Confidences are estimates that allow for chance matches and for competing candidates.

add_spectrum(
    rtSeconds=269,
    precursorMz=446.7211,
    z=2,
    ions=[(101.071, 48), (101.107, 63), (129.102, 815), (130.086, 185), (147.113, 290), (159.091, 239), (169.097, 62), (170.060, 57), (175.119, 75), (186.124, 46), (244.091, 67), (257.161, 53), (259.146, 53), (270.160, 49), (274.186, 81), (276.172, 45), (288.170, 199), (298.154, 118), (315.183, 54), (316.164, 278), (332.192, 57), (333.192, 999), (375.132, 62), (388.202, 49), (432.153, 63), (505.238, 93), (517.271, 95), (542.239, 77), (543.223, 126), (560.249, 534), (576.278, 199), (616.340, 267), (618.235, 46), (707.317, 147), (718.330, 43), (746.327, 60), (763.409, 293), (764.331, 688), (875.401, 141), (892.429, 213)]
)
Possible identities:
  KGMAGDWK [99%]
Modifications: none
Molecular formula: C39H61N11O11S
Monoisotopic mass: 891.4273 Da
Precursor error: +0.4 ppm
Cleavages seen: 5 of 7
Order not fixed by the main ion series: K1-G2, G5-D6
Peak labels: y1 (147.113); y2 (333.192); y4 (505.238); y5 (576.278); y6 (707.317); b2 (186.124); b4 (388.202); b6 (560.249); b7 (746.327); y1-H2O (129.102); y1-NH3 (130.086); y2-H2O (315.183); y2-NH3 (316.164); b2-NH3 (169.097); b6-H2O (542.239); b6-NH3 (543.223); a1 (101.107); a7 (718.330); precursor (892.429); int. AGD (244.091); int. MAGD (375.132); immonium W (159.091)

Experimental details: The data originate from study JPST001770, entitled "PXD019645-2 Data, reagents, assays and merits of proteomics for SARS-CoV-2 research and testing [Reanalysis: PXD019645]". The proteins were cleaved with trypsin. Data acquired on Orbitrap Fusion Lumos.